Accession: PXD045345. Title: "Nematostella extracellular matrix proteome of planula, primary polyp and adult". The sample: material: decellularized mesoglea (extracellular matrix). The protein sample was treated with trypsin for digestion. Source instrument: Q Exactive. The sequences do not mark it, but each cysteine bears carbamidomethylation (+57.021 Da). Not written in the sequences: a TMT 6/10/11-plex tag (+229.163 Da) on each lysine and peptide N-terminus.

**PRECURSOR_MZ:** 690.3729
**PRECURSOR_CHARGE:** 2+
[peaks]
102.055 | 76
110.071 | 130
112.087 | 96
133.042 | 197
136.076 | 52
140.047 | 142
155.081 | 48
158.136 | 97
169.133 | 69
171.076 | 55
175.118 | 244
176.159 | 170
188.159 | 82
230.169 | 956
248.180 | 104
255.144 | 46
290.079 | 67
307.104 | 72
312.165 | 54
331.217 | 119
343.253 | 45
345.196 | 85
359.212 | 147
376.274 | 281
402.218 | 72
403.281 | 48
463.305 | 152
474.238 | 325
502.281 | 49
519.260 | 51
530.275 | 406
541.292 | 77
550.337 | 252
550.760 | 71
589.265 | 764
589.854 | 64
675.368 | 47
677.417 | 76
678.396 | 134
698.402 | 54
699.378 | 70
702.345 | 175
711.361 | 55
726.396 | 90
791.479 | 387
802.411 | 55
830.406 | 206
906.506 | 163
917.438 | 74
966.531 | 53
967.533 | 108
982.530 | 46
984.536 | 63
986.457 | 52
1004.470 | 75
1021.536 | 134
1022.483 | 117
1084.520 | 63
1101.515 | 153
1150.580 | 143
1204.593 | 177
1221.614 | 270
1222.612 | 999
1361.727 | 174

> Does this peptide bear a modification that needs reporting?
Modifications to report: none.

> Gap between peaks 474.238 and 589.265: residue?
Observed difference: 115.027. Matching residue: aspartate (D). Residue mass: 115.027.

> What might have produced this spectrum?
EDDLQSSK
Assignment confidence: 99%

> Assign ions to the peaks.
{"102.055": "Imm-E", "230.169": "cleaved tag", "331.217": "a_1", "359.212": "b_1", "376.274": "y_1", "463.305": "y_2", "474.238": "b_2", "550.337": "y_3", "589.265": "b_3", "678.396": "y_4", "702.345": "b_4", "791.479": "y_5", "802.411": "a_5", "830.406": "b_5", "906.506": "y_6", "917.438": "b_6", "986.457": "b_7-H2O", "1004.470": "b_7", "1021.536": "y_7"}